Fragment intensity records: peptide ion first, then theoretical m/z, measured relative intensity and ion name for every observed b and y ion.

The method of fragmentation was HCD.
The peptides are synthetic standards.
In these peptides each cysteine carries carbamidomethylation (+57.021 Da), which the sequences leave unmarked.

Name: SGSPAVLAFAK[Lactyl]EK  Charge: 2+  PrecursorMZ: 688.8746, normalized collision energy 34
#1 145.061(110) = b2
#2 147.113(109) = y1
#3 232.093(90) = b3
#4 276.155(88) = y2
#5 329.146(33) = b4
#6 400.183(184) = b5
#7 476.271(233) = y3
#8 499.251(94) = b6
#9 547.309(278) = y4
#10 573.332(119) = y10^2
#11 612.335(26) = b7
#12 694.377(503) = y5
#13 765.414(734) = y6
#14 878.498(999) = y7
#15 901.478(34) = b10
#16 977.567(505) = y8
#17 1048.604(279) = y9
#18 1145.656(199) = y10

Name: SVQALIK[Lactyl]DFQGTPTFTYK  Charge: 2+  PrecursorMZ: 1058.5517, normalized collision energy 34
#1 147.113(249) = y1
#2 187.108(206) = b2
#3 310.176(159) = y2
#4 315.166(799) = b3
#5 386.203(839) = b4
#6 411.224(253) = y3
#7 499.287(228) = b5
#8 558.292(175) = y4
#9 756.393(999) = y6
#10 857.440(143) = y7
#11 914.462(262) = y8
#12 1042.520(88) = y9
#13 1189.589(234) = y10
#14 1304.616(170) = y11
#15 1360.711(183) = b12
#16 1504.732(225) = y12
#17 1617.816(100) = y13

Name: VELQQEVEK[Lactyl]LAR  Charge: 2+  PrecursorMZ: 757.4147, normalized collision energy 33
#1 175.119(325) = y1
#2 229.118(860) = b2
#3 246.156(180) = y2
#4 342.202(126) = b3
#5 359.240(138) = y3
#6 394.237(32) = y6^2
#7 470.261(46) = b4
#8 559.356(232) = y4
#9 586.817(26) = y9^2
#10 598.320(28) = b5
#11 634.840(27) = b10^2
#12 643.359(20) = y10^2
#13 688.399(403) = y5
#14 727.362(25) = b6
#15 787.467(521) = y6
#16 916.510(615) = y7
#17 955.473(20) = b8
#18 1044.568(999) = y8
#19 1155.589(235) = b9
#20 1172.627(409) = y9
#21 1268.673(18) = b10
#22 1285.711(251) = y10
#23 1414.754(31) = y11

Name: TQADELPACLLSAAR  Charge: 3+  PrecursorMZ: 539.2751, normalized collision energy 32
#1 175.119(598) = y1
#2 315.700(9) = y6^2
#3 317.193(91) = y3
#4 395.716(110) = y7^2
#5 404.225(672) = y4
#6 416.178(32) = b4
#7 479.761(215) = y9^2
#8 517.309(999) = y5
#9 545.220(129) = b5
#10 630.393(412) = y6
#11 658.304(491) = b6
#12 755.357(55) = b7
#13 790.424(307) = y7
#14 826.394(74) = b8
#15 861.461(71) = y8
#16 958.514(129) = y9
#17 986.425(101) = b9
#18 1099.509(6) = b10

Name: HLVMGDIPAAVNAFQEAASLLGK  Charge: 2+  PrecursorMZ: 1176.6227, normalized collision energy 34
#1 147.113(124) = y1
#2 204.134(165) = y2
#3 251.150(999) = b2
#4 317.218(219) = y3
#5 350.219(521) = b3
#6 430.302(62) = y4
#7 481.259(143) = b4
#8 517.334(163) = y5
#9 538.281(50) = b5
#10 588.372(108) = y6
#11 645.337(213) = b13^2
#12 653.308(756) = b6
#13 659.409(161) = y7
#14 766.392(664) = b7
#15 788.451(104) = y8
#16 847.422(66) = b16^2
#17 916.510(76) = y9
#18 934.482(125) = b9
#19 1005.519(203) = b10
#20 1063.578(55) = y10
#21 1104.587(228) = b11
#22 1134.615(68) = y11
#23 1218.630(87) = b12
#24 1248.658(218) = y12
#25 1289.667(145) = b13
#26 1347.727(71) = y13
#27 1418.764(44) = y14
#28 1436.735(140) = b14
#29 1489.801(60) = y15
#30 1586.854(503) = y16
#31 1699.938(88) = y17
#32 1871.986(60) = y19

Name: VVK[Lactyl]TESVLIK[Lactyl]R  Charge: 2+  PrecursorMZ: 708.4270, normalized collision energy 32
#1 175.119(290) = y1
#2 199.144(95) = b2
#3 399.260(235) = b3
#4 488.319(186) = y3
#5 500.308(51) = b4
#6 601.403(186) = y4
#7 609.359(42) = y9^2
#8 700.472(152) = y5
#9 787.504(192) = y6
#10 916.546(294) = y7
#11 928.535(14) = b8
#12 1017.594(999) = y8
#13 1217.710(230) = y9

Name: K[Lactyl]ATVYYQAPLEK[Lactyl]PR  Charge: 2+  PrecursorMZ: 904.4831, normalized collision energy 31
#1 175.119(672) = y1
#2 272.160(720) = b2
#3 373.208(999) = b3
#4 472.277(310) = b4
#5 472.288(310) = y3
#6 587.317(65) = y9^2
#7 601.330(46) = y4
#8 714.414(41) = y5
#9 811.467(705) = y6
#10 817.427(17) = b13^2
#11 882.504(538) = y7
#12 1010.563(520) = y8
#13 1094.552(13) = b9
#14 1173.626(650) = y9
#15 1336.678(694) = b11
#16 1336.690(694) = y10
#17 1435.758(87) = y11
#18 1536.794(152) = b12
#19 1536.806(152) = y12
#20 1607.843(8) = y13